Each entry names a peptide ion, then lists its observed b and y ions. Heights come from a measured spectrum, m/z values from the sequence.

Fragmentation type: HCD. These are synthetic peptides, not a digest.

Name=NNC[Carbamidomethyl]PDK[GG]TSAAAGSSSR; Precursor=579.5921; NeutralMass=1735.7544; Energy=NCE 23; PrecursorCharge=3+
#mass,Int.,annotation
229.093,16,b(2)
262.151,2,y(2)
282.640,3,y(6)++
318.159,7,y(7)++
349.183,5,y(3)
353.678,4,y(8)++
389.124,33,b(3)
397.194,4,y(9)++
422.174,2,b(6)++
436.215,14,y(4)
447.717,3,y(10)++
472.698,5,b(7)++
493.237,100,y(5)
516.214,8,b(8)++
551.733,25,b(9)++
564.274,71,y(6)
568.786,2,y(11)++
587.251,41,b(10)++
601.203,6,b(5)
622.770,35,b(11)++
626.300,1,y(12)++
635.311,54,y(7)
651.281,7,b(12)++
674.826,62,y(13)++
694.797,3,b(13)++
706.348,24,y(8)
754.842,30,y(14)++
793.380,12,y(9)
811.863,1,y(15)++
843.341,4,b(6)
894.428,4,y(10)
944.389,5,b(7)
1031.421,3,b(8)
1102.458,4,b(9)
1173.495,2,b(10)
//

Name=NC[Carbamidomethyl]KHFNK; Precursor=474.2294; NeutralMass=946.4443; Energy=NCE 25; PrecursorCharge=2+
#mass,Int.,annotation
147.113,46,y(1)
261.156,56,y(2)
275.081,84,b(2)
337.193,7,y(5)++
344.155,3,b(5)++
401.177,26,b(6)++
403.176,23,b(3)
408.224,56,y(3)
417.208,87,y(6)++
540.235,7,b(4)
545.283,100,y(4)
673.378,96,y(5)
687.303,42,b(5)
801.346,41,b(6)
833.409,17,y(6)
//

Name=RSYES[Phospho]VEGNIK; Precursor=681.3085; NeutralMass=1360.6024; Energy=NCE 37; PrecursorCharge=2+
#mass,Int.,annotation
147.113,100,y(1)
244.140,6,b(2)
260.197,51,y(2)
374.240,7,y(3)
431.261,35,y(4)
536.246,8,b(4)
560.304,16,y(5)
703.245,16,b(5)
802.313,12,b(6)
931.356,14,b(7)
988.377,30,b(8)
1102.420,43,b(9)
//

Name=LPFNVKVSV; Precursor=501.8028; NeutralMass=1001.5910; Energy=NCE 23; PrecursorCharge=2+
#mass,Int.,annotation
118.086,3,y(1)
205.118,11,y(2)
211.144,9,b(2)
304.187,1,y(3)
358.213,2,b(3)
396.734,5,y(7)++
399.747,1,b(7)++
432.282,5,y(4)
443.263,5,b(8)++
445.261,100,y(8)++
472.255,2,b(4)
531.350,4,y(5)
571.324,3,b(5)
645.393,9,y(6)
699.419,3,b(6)
792.461,23,y(7)
798.487,8,b(7)
885.519,2,b(8)
889.514,11,y(8)
//

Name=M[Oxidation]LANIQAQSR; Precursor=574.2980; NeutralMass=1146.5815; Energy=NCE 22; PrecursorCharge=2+
#mass,Int.,annotation
175.119,4,y(1)
261.127,63,b(2)
262.151,16,y(2)
332.164,47,b(3)
390.210,17,y(3)
444.238,4,y(8)++
446.207,20,b(4)
461.247,36,y(4)
559.291,39,b(5)
589.305,78,y(5)
687.349,9,b(6)
702.389,29,y(6)
758.387,5,b(7)
816.432,86,y(7)
886.445,5,b(8)
887.469,100,y(8)
973.477,2,b(9)
1000.553,6,y(9)
//